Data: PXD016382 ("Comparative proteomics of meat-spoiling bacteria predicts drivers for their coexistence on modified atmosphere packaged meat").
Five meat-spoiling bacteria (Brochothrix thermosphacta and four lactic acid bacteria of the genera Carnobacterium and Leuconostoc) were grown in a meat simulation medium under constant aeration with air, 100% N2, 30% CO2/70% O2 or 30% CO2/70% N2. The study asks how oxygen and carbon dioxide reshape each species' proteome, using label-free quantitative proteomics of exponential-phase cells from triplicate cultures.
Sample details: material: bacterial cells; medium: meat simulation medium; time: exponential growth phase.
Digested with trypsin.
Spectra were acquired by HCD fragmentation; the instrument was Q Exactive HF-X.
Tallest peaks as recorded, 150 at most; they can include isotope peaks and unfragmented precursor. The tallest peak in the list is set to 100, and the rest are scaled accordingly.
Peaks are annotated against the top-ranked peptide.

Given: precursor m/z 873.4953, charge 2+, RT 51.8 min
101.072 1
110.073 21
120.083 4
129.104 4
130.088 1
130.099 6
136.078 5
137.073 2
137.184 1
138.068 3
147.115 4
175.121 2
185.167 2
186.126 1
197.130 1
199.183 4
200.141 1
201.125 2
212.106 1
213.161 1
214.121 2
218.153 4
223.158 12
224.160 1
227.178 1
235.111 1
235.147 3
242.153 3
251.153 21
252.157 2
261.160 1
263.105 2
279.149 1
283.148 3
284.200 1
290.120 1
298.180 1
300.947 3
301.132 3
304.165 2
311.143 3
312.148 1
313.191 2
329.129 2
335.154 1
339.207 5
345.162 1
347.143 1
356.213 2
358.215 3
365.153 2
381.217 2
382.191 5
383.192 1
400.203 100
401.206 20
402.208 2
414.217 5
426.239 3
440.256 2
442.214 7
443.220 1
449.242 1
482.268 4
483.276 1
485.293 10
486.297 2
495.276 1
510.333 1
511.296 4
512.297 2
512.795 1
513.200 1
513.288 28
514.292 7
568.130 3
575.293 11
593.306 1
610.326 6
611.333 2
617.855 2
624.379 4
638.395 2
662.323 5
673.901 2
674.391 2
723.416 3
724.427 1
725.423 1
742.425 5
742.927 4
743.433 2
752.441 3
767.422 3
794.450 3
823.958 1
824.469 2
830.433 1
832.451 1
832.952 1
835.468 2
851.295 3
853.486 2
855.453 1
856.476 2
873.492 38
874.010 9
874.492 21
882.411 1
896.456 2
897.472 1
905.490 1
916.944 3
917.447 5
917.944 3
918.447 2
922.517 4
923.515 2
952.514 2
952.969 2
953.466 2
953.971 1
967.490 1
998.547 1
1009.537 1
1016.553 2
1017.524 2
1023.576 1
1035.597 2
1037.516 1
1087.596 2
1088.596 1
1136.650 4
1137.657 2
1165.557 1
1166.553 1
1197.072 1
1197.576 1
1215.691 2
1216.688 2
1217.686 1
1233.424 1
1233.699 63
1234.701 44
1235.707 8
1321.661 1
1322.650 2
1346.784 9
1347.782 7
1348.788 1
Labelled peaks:
- 147.115: y1
- 218.153: y2
- 381.217: y3
- 482.268: y4
- 610.326: y5
- 723.416: y6
- 794.450: y7
- 922.517: y8
- 1035.597: y9
- 1233.699: y11
- 1346.784: y12
- 673.901: y12++
- 742.425: y13++
- 823.958: y14++
- 400.203: b3
- 513.288: b4
- 824.469: b7
- 1023.576: b9
- 1136.650: b10
- 129.104: y1-H2O
- 130.088: y1-NH3
- 200.141: y2-H2O
- 201.125: y2-NH3
- 593.306: y5-NH3
- 905.490: y8-NH3
- 1215.691: y11-H2O
- 382.191: b3-H2O
- 495.276: b4-H2O
- 235.147: a2
- 485.293: a4
- 873.492: prec++
- 223.158: int HL-CO
- 235.111: int YA
- 242.153: int IQ
- 251.153: int HL
- 301.132: int YH
- 313.191: int IQA
- 414.217: int YHL
- 440.256: int PTIQ
- 511.296: int PTIQA
- 624.379: int PTIQAI
- 101.072: immonium Q
- 110.073: immonium H
- 136.078: immonium Y
- 224.160: int HL-CO isotope
- 252.157: int HL isotope
- 383.192: b3-H2O isotope
- 401.206: b3 isotope
- 402.208: b3 2nd isotope
- 483.276: y4 isotope
- 486.297: a4 isotope
- 512.297: int PTIQA isotope
- 514.292: b4 isotope
- 611.333: y5 isotope
- 742.927: y13++ isotope
- 743.433: y13++ 2nd isotope
- 923.515: y8 isotope
- 1137.657: b10 isotope
- 1216.688: y11-H2O isotope
- 1217.686: y11-H2O 2nd isotope
- 1234.701: y11 isotope
- 1235.707: y11 2nd isotope
- 1347.782: y12 isotope
- 1348.788: y12 2nd isotope
ID: VYHLPTIQAIQTYAK 99%
Molecular formula: C82H128N20O22 | Calculated mass: 1744.9512 Da | Mass error: +14.2 ppm | Explained intensity: 71% | Bond coverage: 13 of 14